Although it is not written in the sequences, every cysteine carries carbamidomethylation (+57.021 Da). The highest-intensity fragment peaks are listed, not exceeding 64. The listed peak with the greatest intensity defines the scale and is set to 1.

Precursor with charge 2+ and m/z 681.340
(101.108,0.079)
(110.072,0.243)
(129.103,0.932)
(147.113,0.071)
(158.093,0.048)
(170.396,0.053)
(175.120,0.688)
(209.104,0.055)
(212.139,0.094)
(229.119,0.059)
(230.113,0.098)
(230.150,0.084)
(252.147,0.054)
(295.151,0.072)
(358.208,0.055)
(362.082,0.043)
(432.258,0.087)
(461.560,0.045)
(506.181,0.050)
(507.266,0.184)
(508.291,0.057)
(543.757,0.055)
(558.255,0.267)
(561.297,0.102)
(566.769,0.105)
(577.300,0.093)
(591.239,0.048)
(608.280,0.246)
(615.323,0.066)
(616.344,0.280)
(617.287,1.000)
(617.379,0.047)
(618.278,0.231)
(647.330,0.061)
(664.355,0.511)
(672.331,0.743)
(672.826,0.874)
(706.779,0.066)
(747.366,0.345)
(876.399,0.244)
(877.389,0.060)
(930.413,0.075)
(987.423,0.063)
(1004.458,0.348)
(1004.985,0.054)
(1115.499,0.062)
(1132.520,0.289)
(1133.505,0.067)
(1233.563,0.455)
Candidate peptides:
  KTQQEGEEREK, probability 99%
Molecular formula: C54H92N18O23 | Cleavages seen: 10 of 10 | Protein: Nucleolar protein 14 (NOP14, P78316) | Species: Homo sapiens | Observed mass: 1360.665 Da
Marked peaks:
- 101.108: a1
- 129.103: y1-H2O
- 147.113: y1
- 212.139: b2-H2O
- 230.113: int(TQ)
- 230.150: b2
- 358.208: b3
- 432.258: y3
- 543.757: b9++
- 558.255: y9-NH3++
- 561.297: y4
- 566.769: y9++
- 608.280: b10++
- 617.287: y10++
- 672.331: b6
- 672.826: p-NH3++
- 747.366: y6
- 876.399: y7
- 930.413: b8
- 987.423: y8-NH3
- 1004.458: y8
- 1115.499: y9-NH3
- 1132.520: y9
- 1233.563: y10

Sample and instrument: Taxonomy: Homo sapiens. Sample details: material: cell line; strain: IGROV1. The protein sample was treated with trypsin for digestion. Frag. method: HCD.